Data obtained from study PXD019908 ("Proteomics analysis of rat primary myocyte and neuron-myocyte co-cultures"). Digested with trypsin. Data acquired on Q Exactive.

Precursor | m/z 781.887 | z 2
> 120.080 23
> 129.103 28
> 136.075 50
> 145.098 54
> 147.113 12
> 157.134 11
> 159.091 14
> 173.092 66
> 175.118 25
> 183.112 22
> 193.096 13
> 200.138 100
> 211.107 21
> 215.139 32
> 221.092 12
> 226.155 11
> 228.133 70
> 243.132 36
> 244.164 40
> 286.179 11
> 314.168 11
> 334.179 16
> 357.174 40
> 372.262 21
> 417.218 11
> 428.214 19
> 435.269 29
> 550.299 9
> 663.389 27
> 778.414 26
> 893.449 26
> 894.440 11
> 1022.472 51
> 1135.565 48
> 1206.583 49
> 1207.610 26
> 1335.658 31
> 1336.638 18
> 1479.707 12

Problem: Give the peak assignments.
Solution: 175.118 (y(1)), 435.269 (y(3)), 550.299 (y(4)), 663.389 (y(5)), 778.414 (y(6)), 893.449 (y(7)), 1022.472 (y(8)), 1135.565 (y(9)), 1206.583 (y(10)), 1335.658 (y(11)), 228.133 (b(2)), 357.174 (b(3)), 428.214 (b(4)), 211.107 (b(2)-NH3), 200.138 (a(2)), 215.139 (int(LE-CO)), 243.132 (int(LE)), 314.168 (int(LEA)), 120.080 (imm F)

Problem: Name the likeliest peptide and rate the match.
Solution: NLEALEDDLDFLR (very high)

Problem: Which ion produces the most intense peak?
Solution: The peak at m/z 200.138 is assigned to a(2), which represents the first 2 residues (NL), charge 1+, minus CO.

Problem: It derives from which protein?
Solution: Prefoldin subunit 3 (Vbp1, A6KU95), residues 151 to 163; number of other genes with the same peptide: 1.

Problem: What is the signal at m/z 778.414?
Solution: m/z 778.414 = y(6); the last 6 residues (DLDFLR), charge 1+.

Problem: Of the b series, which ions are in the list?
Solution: b2, b3 and b4.